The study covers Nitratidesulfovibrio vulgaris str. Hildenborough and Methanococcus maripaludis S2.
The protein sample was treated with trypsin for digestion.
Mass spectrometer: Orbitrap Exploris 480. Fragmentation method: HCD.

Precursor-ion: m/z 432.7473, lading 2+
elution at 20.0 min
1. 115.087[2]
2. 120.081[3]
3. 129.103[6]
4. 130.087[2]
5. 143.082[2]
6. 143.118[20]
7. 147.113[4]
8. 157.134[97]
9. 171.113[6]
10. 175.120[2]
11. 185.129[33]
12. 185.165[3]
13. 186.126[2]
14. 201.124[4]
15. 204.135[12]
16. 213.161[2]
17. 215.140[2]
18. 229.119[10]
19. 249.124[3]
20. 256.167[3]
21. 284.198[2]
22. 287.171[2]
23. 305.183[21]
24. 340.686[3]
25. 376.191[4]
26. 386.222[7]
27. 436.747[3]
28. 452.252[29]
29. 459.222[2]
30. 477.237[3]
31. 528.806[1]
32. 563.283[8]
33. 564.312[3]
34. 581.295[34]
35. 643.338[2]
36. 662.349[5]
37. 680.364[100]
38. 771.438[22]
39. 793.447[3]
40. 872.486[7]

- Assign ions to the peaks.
  147.11 -> y1+; 204.14 -> y2+; 305.18 -> y3+; 452.25 -> y4+; 581.30 -> y5+; 680.36 -> y6+; 340.69 -> y6++; 793.45 -> y7+; 185.13 -> b2+; 284.20 -> b3+; 129.10 -> y1-H2O+; 130.09 -> y1-NH3+; 186.13 -> y2-H2O+; 287.17 -> y3-H2O+; 563.28 -> y5-H2O+; 662.35 -> y6-H2O+; 157.13 -> a2+; 185.17 -> IV-CO internal; 201.12 -> VE-CO internal; 213.16 -> IV internal; 229.12 -> VE internal; 249.12 -> FT internal; 376.19 -> VEF internal; 477.24 -> VEFT internal; 120.08 -> immonium F

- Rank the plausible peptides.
  #1 AIVEFTGK | 0.99

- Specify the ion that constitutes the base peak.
  Peak at m/z 680.364, assigned y6+: the last 6 residues (VEFTGK), charge 1+.